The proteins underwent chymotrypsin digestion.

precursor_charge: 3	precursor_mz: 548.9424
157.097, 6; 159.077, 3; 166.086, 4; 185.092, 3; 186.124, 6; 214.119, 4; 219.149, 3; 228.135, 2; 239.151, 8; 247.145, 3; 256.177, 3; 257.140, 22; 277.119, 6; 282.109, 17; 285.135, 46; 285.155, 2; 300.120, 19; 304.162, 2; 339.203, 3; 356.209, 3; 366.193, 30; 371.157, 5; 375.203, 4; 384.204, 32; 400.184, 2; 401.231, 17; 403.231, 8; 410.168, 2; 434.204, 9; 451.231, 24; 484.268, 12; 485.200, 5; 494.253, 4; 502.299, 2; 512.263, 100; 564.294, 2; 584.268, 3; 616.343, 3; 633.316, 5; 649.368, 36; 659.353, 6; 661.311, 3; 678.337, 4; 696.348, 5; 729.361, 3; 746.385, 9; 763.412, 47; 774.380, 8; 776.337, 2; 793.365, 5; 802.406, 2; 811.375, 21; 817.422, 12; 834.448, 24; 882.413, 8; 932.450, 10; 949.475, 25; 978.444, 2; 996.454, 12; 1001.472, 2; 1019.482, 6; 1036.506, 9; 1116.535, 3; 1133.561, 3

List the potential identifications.
HFVQPSDANVVREF
Estimated probability: 99%
Alternative assignments: none

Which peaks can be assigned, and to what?
internal-PS-CO (157.097); y1 (166.086); internal-PS (185.092); internal-NV-CO (186.124); internal-NV (214.119); internal-FV-CO (219.149); internal-VQ (228.135); internal-FV (247.145); internal-VR (256.177); a2 (257.140); y2-H2O (277.119); internal-PSD-H2O (282.109); b2 (285.135); internal-ANV (285.155); internal-PSD (300.120); a3 (356.209); b3-H2O (366.193); internal-PSDA (371.157); internal-FVQ (375.203); b3 (384.204); internal-DANV (400.184); y3-NH3 (434.204); y3 (451.231); a4 (484.268); internal-PSDAN (485.200); b4-H2O (494.253); b4 (512.263); internal-PSDANV (584.268); y5 (649.368); b6-H2O (678.337); b6 (696.348); y6-NH3 (746.385); y6 (763.412); b7-H2O (793.365); b7 (811.375); y7-NH3 (817.422); y7 (834.448); b8 (882.413); y8-NH3 (932.450); y8 (949.475); b9-H2O (978.444); b9 (996.454); y9-NH3 (1019.482); y9 (1036.506); y10-NH3 (1116.535); y10 (1133.561)

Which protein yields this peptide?
Translocon-associated protein subunit alpha (trap-1, Q95XT5), residues 54 to 67.

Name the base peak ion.
The signal at m/z 512.263 is annotated b4: the first 4 residues (HFVQ), charge 1+.

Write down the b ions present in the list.
b2, b3, b4, b6, b7, b8 and b9.